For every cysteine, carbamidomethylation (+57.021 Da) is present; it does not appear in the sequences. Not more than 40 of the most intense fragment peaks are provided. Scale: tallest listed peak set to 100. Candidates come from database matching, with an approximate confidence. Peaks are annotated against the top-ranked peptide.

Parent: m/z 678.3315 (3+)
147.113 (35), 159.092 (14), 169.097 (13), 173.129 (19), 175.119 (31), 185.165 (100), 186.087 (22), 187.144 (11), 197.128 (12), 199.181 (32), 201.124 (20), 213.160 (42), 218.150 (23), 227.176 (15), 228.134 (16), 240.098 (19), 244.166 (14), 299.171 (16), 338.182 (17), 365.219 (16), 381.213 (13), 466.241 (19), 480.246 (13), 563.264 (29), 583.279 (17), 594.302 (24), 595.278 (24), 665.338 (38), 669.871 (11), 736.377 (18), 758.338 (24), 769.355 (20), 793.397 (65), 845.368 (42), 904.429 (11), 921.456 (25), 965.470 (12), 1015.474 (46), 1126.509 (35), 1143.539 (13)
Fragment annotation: 175.119 (y1), 338.182 (y2), 466.241 (y3), 594.302 (y4), 665.338 (y5), 736.377 (y6), 793.397 (y7), 921.456 (y8), 769.355 (b7), 904.429 (y8-NH3), 965.470 (b9-H2O), 228.134 (internal GLG), 159.092 (imm W)
Putative IDs: {"WPEGLGELTEQGAAQQYR": "99%"}
Modifications: none
Chemical formula: C89H133N25O30
Precursor mass error: +3.8 ppm
Share of listed intensity explained: 31%
Protein match: Putative acid phosphatase 5 (pho-5, Q10944)
Neutral mass: 2031.973 Da
Residues whose order the peaks leave open: W1-E7, L8-E10

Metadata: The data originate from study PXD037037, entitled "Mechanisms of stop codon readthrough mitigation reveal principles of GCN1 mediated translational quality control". The study's record names Caenorhabditis elegans and Homo sapiens. Peptides were generated by digestion with trypsin. Mass spectrometer Q Exactive HF, fragmentation HCD.